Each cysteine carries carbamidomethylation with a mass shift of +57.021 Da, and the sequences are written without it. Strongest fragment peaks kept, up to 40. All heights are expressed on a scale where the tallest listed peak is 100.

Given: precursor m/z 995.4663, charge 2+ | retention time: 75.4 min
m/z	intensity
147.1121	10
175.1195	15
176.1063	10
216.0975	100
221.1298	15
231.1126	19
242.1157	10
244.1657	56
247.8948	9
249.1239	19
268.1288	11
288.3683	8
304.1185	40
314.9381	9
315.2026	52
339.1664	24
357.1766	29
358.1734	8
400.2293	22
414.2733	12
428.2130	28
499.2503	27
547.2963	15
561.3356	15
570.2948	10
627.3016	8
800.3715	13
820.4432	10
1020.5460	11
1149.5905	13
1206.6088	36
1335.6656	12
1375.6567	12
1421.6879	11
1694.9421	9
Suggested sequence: FTYDQEGESLQMFVAPK
Est. probability: 99%
Chemical formula: C90H132N20O29S | Mass error: -0.5 ppm | Bonds covered: 11 of 16 | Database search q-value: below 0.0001 | Protein match: Sad1 and UNC84 domain containing 1 (SUN1, A0AAA9TPL0) | Residues: 848-864 | Species: Bos taurus
Peak assignments: y1 at 147.1121; y2 at 244.1657; y3 at 315.2026; y4 at 414.2733; y5 at 561.3356; y7 at 820.4432; y9 at 1020.5460; y10 at 1149.5905; y11 at 1206.6088; y12 at 1335.6656; b2 at 249.1239; b2-H2O at 231.1126; a2 at 221.1298

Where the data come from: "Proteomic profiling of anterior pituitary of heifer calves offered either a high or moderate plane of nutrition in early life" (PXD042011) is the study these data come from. The sample originates from Bos taurus. The study asks how an enhanced plane of nutrition in early life affects the anterior pituitary proteome of heifer calves. Calves were fed a high or moderate plane of nutrition from 3 to 21 weeks of age. Anterior pituitary tissue was then harvested for label-free proteomics. Conditions of this sample: material: anterior pituitary; time: 21 weeks of age. Peptides were generated by digestion with trypsin. MS instrument: Q Exactive HF | fragmentation: HCD.